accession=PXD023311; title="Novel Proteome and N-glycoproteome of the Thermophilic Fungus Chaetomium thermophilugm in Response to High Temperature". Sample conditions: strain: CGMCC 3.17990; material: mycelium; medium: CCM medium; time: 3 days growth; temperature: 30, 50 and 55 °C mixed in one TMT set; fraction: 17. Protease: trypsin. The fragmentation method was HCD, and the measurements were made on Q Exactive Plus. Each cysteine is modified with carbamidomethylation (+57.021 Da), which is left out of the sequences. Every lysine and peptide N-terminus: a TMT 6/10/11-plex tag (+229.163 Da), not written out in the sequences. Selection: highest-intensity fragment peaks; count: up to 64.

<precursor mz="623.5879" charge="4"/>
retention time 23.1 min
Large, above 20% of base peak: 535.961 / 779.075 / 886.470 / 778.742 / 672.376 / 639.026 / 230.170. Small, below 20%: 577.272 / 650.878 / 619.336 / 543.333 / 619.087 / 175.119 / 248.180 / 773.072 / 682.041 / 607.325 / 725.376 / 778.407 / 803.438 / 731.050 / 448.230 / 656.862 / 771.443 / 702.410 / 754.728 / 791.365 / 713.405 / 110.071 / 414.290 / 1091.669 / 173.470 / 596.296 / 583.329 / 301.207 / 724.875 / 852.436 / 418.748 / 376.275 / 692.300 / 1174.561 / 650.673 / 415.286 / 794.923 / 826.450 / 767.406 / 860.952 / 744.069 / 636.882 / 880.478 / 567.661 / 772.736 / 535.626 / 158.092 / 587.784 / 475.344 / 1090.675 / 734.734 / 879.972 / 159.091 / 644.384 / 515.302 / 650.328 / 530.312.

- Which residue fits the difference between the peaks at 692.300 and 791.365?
  The gap equals 99.065 and corresponds to valine (V), which has a residue mass of 99.068.

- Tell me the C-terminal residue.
  That is arginine (R).

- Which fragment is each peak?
  y1 +R = 175.119, y3 +WS = 448.230, y4 +E = 577.272, y5 +D = 692.300, y6 +V = 791.365, y9 2+ +PFR = 596.296, y11 2+ +GK = 803.438, y11 3+ = 535.961, y12 2+ +D = 860.952, y13 3+ +V = 607.325, y16 3+ +LEE = 731.050, b1 +A = 301.207, b2 +L = 414.290, b3 +E = 543.333, b4 +E = 672.376, b5 +V = 771.443, b6 +D = 886.470, b8 2+ +GK = 650.878, b11 3+ +PFR = 567.661, b13 3+ +VD = 639.026, b14 3+ +E = 682.041, b15 3+ +W = 744.069, b16 3+ +S = 773.072, y1-NH3 = 158.092, y9-NH3 = 1174.561, y9-NH3 2+ = 587.784, y11-NH3 2+ = 794.923, y12-NH3 2+ = 852.436, a4 = 644.384, p-H2O 4+ = 619.087, p-NH3 4+ = 619.336, internal-GK = 415.286, internal-DGK = 530.312, Imm-W = 159.091, whole tag = 230.170

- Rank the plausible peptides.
  ALEEVDGKPFRVDEWSR [0.99]

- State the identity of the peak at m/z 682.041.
  The ion at m/z 682.041 is b14 3+, corresponding to the first 14 residues (ALEEVDGKPFRVDE), charge 3+.

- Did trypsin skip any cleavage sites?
  The sequence shows 1: after R11.

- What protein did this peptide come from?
  coproporphyrinogen oxidase (CTHT_0005000, G0RY10, Chaetomium thermophilum), residues 42 to 58.

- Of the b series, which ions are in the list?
  b1, b2, b3, b4, b5, b6, b8, b11, b13, b14, b15 and b16.